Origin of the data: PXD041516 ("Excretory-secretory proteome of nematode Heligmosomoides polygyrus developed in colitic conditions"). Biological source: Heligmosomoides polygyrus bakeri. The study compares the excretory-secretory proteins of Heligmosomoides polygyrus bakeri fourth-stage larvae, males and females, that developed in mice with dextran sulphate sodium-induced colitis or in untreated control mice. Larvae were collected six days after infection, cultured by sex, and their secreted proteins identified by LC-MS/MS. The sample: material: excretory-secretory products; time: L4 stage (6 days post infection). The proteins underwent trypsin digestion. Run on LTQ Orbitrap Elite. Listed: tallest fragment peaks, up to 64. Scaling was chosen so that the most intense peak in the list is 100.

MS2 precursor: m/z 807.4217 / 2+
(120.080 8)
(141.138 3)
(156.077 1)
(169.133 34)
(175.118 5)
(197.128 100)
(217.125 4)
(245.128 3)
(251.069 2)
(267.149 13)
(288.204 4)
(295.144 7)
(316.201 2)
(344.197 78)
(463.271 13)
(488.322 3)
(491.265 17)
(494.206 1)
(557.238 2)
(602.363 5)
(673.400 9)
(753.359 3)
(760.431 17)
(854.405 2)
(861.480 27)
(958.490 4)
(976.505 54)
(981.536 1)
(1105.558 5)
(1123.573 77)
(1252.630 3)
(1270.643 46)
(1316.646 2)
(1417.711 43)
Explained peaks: 175.118 is y1, 288.204 is y2, 488.322 is y4, 602.363 is y5, 673.400 is y6, 760.431 is y7, 861.480 is y8, 976.505 is y9, 1123.573 is y10, 1270.643 is y11, 1417.711 is y12, 197.128 is b2, 344.197 is b3, 491.265 is b4, 753.359 is b6, 854.405 is b7, 958.490 is y9-H2O, 1105.558 is y10-H2O, 1252.630 is y11-H2O, 169.133 is a2, 316.201 is a3, 463.271 is a4, 267.149 is int FF-CO, 295.144 is int FF, 557.238 is int FFFD, 120.080 is Imm-F
Suggested sequence: [+26.0157]-VAFFFDTSANSLLR, fairly confident
PTMs: an acetaldehyde adduct on the N-terminus | Monoisotopic mass: 1612.8249 Da | Error: +2.4 ppm | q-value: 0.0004 | Source protein: ZnMc domain-containing protein (HPBE_LOCUS19365, A0A183GBA5) | Position in protein: 27-40 | Protein's organism: Heligmosomoides polygyrus | Precursor neutral mass: 1612.829 Da